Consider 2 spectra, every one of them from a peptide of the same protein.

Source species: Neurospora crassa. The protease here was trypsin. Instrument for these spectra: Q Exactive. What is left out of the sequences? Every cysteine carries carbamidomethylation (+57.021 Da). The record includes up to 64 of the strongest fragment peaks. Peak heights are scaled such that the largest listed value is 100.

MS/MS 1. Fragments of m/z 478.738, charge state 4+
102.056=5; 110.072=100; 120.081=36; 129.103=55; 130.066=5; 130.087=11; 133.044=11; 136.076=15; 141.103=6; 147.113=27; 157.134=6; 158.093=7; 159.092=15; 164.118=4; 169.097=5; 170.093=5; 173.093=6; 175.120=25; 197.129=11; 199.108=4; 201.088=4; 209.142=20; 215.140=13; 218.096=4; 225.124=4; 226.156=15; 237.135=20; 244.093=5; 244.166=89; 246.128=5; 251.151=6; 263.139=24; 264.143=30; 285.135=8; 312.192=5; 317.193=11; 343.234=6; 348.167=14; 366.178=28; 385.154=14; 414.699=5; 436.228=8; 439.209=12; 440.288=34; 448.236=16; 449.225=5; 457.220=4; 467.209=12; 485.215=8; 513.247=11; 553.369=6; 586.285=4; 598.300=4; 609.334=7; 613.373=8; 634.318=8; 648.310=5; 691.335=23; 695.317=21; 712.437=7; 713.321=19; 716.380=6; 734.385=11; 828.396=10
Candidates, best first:
* HVETFKDQVHGWMAAR	99%
Peaks accounted for:
* 175.12 = y1
* 317.19 = y3
* 448.24 = y4
* 634.32 = y5
* 691.34 = y6
* 828.40 = y7
* 414.70 = y7^2
* 237.14 = b2
* 366.18 = b3
* 158.09 = y1-NH3
* 348.17 = b3-H2O
* 209.14 = a2
* 102.06 = imm(E)
* 110.07 = imm(H)
* 120.08 = imm(F)
* 159.09 = imm(W)

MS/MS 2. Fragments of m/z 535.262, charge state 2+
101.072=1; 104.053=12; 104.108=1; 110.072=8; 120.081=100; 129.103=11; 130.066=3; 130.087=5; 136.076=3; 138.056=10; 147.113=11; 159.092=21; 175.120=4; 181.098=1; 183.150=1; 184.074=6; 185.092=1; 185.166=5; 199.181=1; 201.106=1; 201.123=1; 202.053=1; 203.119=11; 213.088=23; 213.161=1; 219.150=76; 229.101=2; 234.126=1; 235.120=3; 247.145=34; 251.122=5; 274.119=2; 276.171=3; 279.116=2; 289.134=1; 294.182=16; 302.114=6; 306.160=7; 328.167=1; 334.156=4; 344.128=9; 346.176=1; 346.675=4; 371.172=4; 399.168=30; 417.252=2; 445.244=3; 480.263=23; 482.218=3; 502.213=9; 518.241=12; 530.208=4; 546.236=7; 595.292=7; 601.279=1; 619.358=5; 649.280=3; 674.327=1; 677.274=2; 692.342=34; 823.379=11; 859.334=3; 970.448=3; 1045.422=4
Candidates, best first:
* VFMPDWFK	99%
Peaks accounted for:
* 147.11 = y1
* 294.18 = y2
* 480.26 = y3
* 595.29 = y4
* 692.34 = y5
* 346.68 = y5^2
* 823.38 = y6
* 970.45 = y7
* 247.15 = b2
* 129.10 = y1-H2O
* 130.09 = y1-NH3
* 276.17 = y2-H2O
* 674.33 = y5-H2O
* 219.15 = a2
* 185.09 = internal PD-CO
* 201.11 = internal MP-CO
* 213.09 = internal PD
* 229.10 = internal MP
* 251.12 = internal FM-CO
* 274.12 = internal DW-CO
* 279.12 = internal FM
* 302.11 = internal DW
* 306.16 = internal WF-CO
* 334.16 = internal WF
* 344.13 = internal MPD
* 399.17 = internal PDW
* 530.21 = internal MPDW
* 546.24 = internal PDWF
* 104.05 = imm(M)
* 120.08 = imm(F)
* 159.09 = imm(W)

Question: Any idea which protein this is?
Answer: Dienelactone hydrolase (NCU02124, V5IQI7).

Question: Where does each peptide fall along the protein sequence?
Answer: VFMPDWFK (158-165), HVETFKDQVHGWMAAR (289-304).

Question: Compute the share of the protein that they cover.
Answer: Residues covered: 24; residues in the protein: 332; coverage: 7%.